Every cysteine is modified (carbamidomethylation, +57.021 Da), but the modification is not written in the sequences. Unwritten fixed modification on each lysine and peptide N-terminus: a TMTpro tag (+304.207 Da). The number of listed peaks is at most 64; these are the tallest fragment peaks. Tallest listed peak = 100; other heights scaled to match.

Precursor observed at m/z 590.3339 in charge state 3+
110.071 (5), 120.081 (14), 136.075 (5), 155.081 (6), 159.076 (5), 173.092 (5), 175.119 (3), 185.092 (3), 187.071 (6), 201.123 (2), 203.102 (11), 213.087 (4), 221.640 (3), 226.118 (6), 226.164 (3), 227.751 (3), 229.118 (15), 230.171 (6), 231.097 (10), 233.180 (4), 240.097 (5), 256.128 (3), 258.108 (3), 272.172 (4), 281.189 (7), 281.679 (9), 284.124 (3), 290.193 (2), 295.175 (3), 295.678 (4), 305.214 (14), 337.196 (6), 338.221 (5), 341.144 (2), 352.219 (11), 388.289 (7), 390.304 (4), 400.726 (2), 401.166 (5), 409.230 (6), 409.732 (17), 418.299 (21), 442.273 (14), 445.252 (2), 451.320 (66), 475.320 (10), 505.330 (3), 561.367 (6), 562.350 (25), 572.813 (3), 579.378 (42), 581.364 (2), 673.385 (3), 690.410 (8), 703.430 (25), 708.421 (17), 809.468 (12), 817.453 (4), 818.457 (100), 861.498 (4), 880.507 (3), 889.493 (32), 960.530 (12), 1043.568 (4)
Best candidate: LGDIDAATEQK, 99%
Modified residues: only the fixed ones
Formula: C64[13C]14H131N15[15N]4O26
Theoretical neutral mass: 1767.9864 Da
Precursor mass error: -3.7 ppm
Bond coverage: 9 of 10
From protein: Oxysterol-binding protein-related protein 10 (OSBPL10, Q9BXB5)
Protein positions: 711-721
Peak identities: 451.32 -> y1; 226.16 -> y1^2; 579.38 -> y2; 290.19 -> y2^2; 708.42 -> y3; 809.47 -> y4; 880.51 -> y5; 418.30 -> b1; 475.32 -> b2; 703.43 -> b4; 818.46 -> b5; 889.49 -> b6; 960.53 -> b7; 561.37 -> y2-18; 281.68 -> y2-17^2; 690.41 -> y3-18; 1043.57 -> b8-18; 390.30 -> a1; 562.35 -> a3; 861.50 -> a6; 155.08 -> int(AT-18); 159.08 -> int(DA-28); 173.09 -> int(AT); 187.07 -> int(DA); 201.12 -> int(DI-28); 203.10 -> int(TE-28); 213.09 -> int(TE-18); 229.12 -> int(DI); 231.10 -> int(TE); 240.10 -> int(EQ-18); 258.11 -> int(EQ); 401.17 -> int(GDID); 305.21 -> tag ion

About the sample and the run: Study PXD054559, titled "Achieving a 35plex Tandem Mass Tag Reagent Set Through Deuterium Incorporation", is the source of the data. The sample was obtained from Homo sapiens. The protease used was trypsin. Acquired with HCD fragmentation.